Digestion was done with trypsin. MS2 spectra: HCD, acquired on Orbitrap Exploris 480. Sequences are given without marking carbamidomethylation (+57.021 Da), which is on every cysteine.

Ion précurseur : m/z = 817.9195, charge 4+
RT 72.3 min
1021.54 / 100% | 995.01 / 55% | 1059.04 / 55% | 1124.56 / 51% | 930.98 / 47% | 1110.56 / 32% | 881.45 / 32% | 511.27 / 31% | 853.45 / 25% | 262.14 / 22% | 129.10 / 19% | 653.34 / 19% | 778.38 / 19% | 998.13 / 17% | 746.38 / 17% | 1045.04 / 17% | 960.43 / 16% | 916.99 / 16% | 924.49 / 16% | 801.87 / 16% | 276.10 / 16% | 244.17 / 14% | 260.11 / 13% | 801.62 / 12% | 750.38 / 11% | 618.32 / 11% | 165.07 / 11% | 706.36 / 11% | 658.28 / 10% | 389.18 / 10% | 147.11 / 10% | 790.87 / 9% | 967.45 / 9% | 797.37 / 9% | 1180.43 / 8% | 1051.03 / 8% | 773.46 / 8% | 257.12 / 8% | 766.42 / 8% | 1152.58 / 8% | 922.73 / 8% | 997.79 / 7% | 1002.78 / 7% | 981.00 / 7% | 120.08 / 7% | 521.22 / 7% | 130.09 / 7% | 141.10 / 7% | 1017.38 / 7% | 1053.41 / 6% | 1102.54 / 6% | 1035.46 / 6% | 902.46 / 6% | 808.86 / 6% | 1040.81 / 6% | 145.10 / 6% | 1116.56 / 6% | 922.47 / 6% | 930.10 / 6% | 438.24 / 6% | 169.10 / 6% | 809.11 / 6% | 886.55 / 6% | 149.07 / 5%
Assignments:
y1 147.11
y2 244.17
y4 438.24
y6 653.34
y7 766.42
y8 853.45
y9 924.49
y10 1021.54
y10^2+ 511.27
y11 1152.58
b8 902.46
b15^2+ 881.45
b16^2+ 930.98
b17^2+ 995.01
b18^2+ 1059.04
b18^3+ 706.36
b19^2+ 1124.56
y1-H2O 129.10
y1-NH3 130.09
b16-NH3^2+ 922.47
a2 145.10
int PA-CO 141.10
int PA 169.10
int QQ 257.12
int QM 260.11
immonium F 120.08
Sequence: TALERETTLTNFRNNVQQMPASLSQGHPK
Match probability: 0.90
Modifications: none | Molecular formula: C138H226N44O46S | Calculated mass: 3267.6419 Da | Mass error: +2.2 ppm | Explained intensity: 59% | Backbone bonds with an ion: 13 of 28